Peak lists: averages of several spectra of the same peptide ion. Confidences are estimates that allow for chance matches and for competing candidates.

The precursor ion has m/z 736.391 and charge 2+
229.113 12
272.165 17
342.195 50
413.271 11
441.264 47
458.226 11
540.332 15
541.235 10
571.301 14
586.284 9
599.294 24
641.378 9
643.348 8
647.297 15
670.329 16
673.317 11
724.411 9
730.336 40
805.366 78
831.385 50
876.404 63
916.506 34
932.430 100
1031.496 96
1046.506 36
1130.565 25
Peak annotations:
y2 +PR 272.165
y4 +GE 458.226
y5 +Q 586.284
y6 +S 673.317
y7 +G 730.336
y8 +T 831.385
y9 +T 932.430
y10 +V 1031.496
y11 +V 1130.565
b2 +DL 229.113
b3 +L 342.195
b4 +V 441.264
b5 +V 540.332
b6 +T 641.378
b7-H2O 724.411
a4 413.271
Top candidate: DLLVVTTGSQGEPR - 0.99
Mods: none
Elemental formula: C62H106N18O23
Theoretical neutral mass: 1470.7678 Da
Explained intensity: 63%

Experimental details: The sample under study is from Zea mays. Fragmentation method: CID.